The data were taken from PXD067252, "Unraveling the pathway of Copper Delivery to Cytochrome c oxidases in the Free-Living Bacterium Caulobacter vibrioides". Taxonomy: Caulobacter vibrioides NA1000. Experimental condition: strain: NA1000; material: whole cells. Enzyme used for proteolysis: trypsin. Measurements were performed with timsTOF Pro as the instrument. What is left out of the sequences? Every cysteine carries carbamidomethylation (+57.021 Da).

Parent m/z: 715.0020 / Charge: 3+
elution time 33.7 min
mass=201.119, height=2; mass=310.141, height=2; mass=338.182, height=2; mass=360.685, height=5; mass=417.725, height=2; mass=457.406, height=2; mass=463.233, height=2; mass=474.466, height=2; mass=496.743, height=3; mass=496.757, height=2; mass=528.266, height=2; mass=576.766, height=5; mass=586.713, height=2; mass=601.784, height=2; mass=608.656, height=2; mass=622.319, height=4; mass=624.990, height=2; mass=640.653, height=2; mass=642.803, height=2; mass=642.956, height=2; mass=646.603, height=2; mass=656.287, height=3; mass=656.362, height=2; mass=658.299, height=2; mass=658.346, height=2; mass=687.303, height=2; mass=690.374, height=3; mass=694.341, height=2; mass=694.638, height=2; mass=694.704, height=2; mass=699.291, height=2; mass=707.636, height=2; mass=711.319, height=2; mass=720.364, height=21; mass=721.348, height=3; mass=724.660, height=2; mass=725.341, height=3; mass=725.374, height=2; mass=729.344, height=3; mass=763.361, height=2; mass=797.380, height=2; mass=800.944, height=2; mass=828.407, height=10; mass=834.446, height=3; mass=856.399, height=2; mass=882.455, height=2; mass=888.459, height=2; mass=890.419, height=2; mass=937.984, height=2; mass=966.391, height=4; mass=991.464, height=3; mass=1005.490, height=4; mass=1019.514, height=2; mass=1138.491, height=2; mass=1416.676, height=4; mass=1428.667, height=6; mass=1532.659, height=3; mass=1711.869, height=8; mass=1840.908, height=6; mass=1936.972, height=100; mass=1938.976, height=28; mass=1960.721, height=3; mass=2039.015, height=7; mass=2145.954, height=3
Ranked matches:
* DIKEQDVYM[Oxidation]GDIPLM[Oxidation]TDK | 90%
Mods: oxidation on M9 and oxidation on M15
Precursor error: -0.9 ppm
Explained intensity: 18%
Bond coverage: 5 of 17
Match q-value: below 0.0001
Protein match: DNA-directed RNA polymerase subunit beta (rpoB, B8GZW7)
Order taken from the database: D1-D6, G10-I12, P13-K18
Explained peaks: 360.685 -> y6++ | 576.766 -> y10++ | 656.362 -> y6-CH4SO+ | 658.299 -> y11++ | 711.319 -> b6-H2O+ | 720.364 -> y6+ | 729.344 -> b6+ | 828.407 -> b7+ | 991.464 -> b8+ | 1005.490 -> y9+ | 1138.491 -> b9+